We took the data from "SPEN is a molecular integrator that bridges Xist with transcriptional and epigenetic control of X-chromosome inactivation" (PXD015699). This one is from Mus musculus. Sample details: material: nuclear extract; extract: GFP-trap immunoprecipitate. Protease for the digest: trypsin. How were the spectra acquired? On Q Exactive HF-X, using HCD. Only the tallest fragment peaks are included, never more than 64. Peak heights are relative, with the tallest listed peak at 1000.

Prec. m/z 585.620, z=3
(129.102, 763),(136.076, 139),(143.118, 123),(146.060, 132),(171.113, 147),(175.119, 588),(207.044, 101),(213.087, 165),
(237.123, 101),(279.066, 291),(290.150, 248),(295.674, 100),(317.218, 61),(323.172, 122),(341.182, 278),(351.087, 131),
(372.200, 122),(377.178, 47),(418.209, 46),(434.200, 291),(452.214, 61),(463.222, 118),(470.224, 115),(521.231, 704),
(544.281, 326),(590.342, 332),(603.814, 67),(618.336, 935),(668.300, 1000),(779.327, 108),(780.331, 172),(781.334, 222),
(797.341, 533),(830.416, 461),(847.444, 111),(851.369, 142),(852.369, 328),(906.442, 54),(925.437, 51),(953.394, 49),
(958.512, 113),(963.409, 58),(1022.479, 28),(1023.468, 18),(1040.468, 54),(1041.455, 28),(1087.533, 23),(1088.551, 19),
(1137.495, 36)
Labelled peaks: [(175.119, "y1"), (290.150, "y2"), (377.178, "y3"), (434.200, "y4"), (521.231, "y5"), (668.300, "y6"), (797.341, "y7"), (925.437, "y8"), (463.222, "y8++"), (1040.468, "y9"), (372.200, "b3"), (618.336, "b5"), (830.416, "b7"), (958.512, "b8"), (544.281, "b9++"), (779.327, "y7-H2O"), (590.342, "a5"), (213.087, "PD internal"), (341.182, "PDK internal"), (470.224, "PDKE internal")]
Suggested sequence: TNRFVPDKEFSGSDR
Conf.: 99%
Modifications: none
Monoisotopic mass: 1753.8384 Da
Share of listed intensity explained: 64%
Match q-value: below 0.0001
Protein match: SNW domain-containing protein 1 (Snw1, Q9CSN1)
Location: 469-483
Measured neutral mass: 1753.838 Da
Residues whose order the peaks leave open: T1-R3, F4-V5